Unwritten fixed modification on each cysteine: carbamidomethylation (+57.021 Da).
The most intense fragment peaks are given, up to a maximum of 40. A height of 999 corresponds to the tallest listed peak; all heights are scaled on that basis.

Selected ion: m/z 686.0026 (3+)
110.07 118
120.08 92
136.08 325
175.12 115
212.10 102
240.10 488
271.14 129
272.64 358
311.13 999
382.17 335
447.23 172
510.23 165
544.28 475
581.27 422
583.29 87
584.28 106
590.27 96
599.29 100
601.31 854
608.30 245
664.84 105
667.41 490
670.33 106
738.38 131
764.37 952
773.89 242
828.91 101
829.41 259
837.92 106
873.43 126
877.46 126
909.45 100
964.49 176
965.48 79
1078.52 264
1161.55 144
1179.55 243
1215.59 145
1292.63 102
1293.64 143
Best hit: [Gln->pyro-Glu]-QQAAQAFIHNSLYGPGTNR, very high
Mods: cyclisation to pyroglutamate on the N-terminus
Molecular formula: C90H134N28O28
Monoisotopic mass: 2054.9922 Da
Share of listed intensity explained: 92%
Backbone bonds with an ion: 15 of 18
Source protein: U3 small nucleolar RNA-associated protein NOL7 (NOL7, Q9UMY1)
Species: Homo sapiens
Order not shown by the fragments: Q1-Q2, G16-N18
Peak labels:
- 110.07: H immonium
- 120.08: F immonium
- 136.08: Y immonium
- 175.12: y(1)
- 212.10: a(2)
- 240.10: b(2)
- 271.14: int QAA
- 272.64: y(5)^2
- 311.13: b(3)
- 382.17: b(4)
- 447.23: y(4)
- 510.23: b(5)
- 544.28: y(5)
- 581.27: b(6)
- 583.29: y(6)-H2O
- 584.28: y(6)-NH3
- 590.27: b(11)^2
- 599.29: y(11)-H2O^2
- 601.31: y(6)
- 608.30: y(11)^2
- 664.84: y(12)^2
- 738.38: y(13)^2
- 764.37: y(7)
- 773.89: y(14)^2
- 828.91: y(15)-H2O^2
- 829.41: y(15)-NH3^2
- 837.92: y(15)^2
- 873.43: y(16)^2
- 877.46: y(8)
- 964.49: y(9)
- 1078.52: y(10)
- 1161.55: b(11)-H2O
- 1179.55: b(11)
- 1215.59: y(11)
- 1292.63: b(12)
- 1293.64: b(12) M+1

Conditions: Sample from Homo sapiens. Proteins were proteolysed with trypsin. Acquired with HCD fragmentation.